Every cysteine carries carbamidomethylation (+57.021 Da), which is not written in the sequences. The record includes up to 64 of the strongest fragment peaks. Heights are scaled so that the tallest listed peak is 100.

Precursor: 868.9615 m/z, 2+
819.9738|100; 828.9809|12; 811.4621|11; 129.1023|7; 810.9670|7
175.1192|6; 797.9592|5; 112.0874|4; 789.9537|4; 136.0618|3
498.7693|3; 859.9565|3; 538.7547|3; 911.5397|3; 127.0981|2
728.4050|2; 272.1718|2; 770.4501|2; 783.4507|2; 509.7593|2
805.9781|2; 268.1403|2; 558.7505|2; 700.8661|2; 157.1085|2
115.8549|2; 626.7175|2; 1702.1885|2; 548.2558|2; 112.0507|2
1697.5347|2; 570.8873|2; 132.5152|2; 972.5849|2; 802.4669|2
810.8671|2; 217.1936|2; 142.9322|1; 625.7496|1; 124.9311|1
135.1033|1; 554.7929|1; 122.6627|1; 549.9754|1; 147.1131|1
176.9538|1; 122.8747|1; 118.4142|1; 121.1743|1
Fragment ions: -
Ranked matches: no confident match
Neutral mass: 1735.908 Da

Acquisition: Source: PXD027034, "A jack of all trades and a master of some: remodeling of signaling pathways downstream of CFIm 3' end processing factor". organism=Homo sapiens. Sample conditions: material: cultured cells (cell line). Instrument: Q Exactive HF.